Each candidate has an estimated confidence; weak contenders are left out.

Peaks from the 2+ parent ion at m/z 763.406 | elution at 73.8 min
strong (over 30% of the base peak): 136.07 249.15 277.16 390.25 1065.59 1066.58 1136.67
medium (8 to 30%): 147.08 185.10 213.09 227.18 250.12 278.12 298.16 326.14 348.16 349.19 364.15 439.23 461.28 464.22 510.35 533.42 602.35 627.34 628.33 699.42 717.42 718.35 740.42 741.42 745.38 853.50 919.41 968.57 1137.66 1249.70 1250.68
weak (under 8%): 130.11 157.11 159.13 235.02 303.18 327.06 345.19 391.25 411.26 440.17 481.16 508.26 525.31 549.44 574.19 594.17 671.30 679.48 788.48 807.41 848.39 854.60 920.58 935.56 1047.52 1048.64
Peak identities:
147.08,y1 +K
349.19,y3 +MA
464.22,y4 +D
627.34,y5 +Y
740.42,y6 +L
853.50,y7 +L
968.57,y8 +D
1065.59,y9 +P
533.42,y9(2+)
1136.67,y10 +A
1249.70,y11 +L
277.16,b2 +YL
390.25,b3 +L
461.28,b4 +A
130.11,y1-17
1047.52,y9-18
1048.64,y9-17
249.15,a2
391.25,b3 13C
628.33,y5 13C
741.42,y6 13C
854.60,y7 13C
1066.58,y9 13C
1137.66,y10 13C
1250.68,y11 13C
Leading candidate: YLLAPDLLYDMAK (secure, 99%)
Mods: none
Chemical formula: C72H112N14O20S
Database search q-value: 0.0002
From protein: Uncharacterized protein (Tb07.5F10.330, Q57UQ0)
Position in protein: 242-254
Order not fixed by the main ion series: Y1-L2, M11-A12

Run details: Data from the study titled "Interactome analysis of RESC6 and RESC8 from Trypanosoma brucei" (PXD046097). Species: Trypanosoma brucei. Sample conditions: strain: procyclic form 29-13; material: mitochondrial extract; extract: streptavidin pulldown of biotinylated proteins; genotype: RESC6-TurboID, RESC14 RNAi. The protease used was trypsin. MS instrument: Orbitrap Fusion Lumos | fragmentation: HCD. Fragments were measured at unit resolution, so match them within 0.5 m/z.